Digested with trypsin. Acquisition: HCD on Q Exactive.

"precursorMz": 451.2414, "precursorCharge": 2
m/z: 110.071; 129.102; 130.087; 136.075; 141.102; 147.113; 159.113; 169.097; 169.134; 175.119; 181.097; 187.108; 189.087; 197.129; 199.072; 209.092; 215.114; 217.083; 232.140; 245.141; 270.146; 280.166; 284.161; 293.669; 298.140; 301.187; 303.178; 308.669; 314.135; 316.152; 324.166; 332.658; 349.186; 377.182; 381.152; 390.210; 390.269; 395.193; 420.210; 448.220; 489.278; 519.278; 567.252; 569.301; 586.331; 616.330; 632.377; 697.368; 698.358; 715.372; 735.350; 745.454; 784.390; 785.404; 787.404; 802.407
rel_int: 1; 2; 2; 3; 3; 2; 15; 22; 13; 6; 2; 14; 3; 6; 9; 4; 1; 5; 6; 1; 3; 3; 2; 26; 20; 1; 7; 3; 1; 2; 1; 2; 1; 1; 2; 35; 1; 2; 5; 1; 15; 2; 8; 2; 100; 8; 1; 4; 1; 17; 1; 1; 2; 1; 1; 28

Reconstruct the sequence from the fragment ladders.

From precursor m/z 451.2414 and charge 2+, the neutral mass comes to 900.468 Da.

y ladder as read from the C-terminus, with water plus a proton (19.018) as the base:
y1 175.119: +156.101 = R
y2 232.140: +57.021 = G
y3 303.178: +71.038 = A
y4 390.210: +87.032 = S
y5 489.278: +99.068 = V
y6 586.331: +97.053 = P
y7 715.372: +129.041 = E
y8 802.407: +87.035 = S
What remains between the final y ion and the whole peptide (MH+)? 99.07 = V

b series, reading in from the N-terminus, initial value a proton (1.007):
b2 187.108: +186.101 = perhaps S + V (order unknown)
b3 316.152: +129.044 = E

VSEPVSAGR matches; calculated mass 900.466 Da.

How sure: 99%
Matched peaks: 159.113 is a2 | 169.097 is b2-H2O | 169.134 is int PV-CO | 175.119 is y1 | 187.108 is b2 | 189.087 is int SE-CO | 197.129 is int PV | 199.072 is int SE-H2O | 215.114 is y2-NH3 | 217.083 is int SE | 232.140 is y2 | 245.141 is y5²⁺ | 284.161 is int PVS | 293.669 is y6²⁺ | 298.140 is b3-H2O | 303.178 is y3 | 314.135 is int SEP | 316.152 is b3 | 349.186 is y7-H2O²⁺ | 390.210 is y4 | 395.193 is b4-H2O | 489.278 is y5 | 569.301 is y6-NH3 | 586.331 is y6 | 697.368 is y7-H2O | 715.372 is y7 | 784.390 is y8-H2O | 802.407 is y8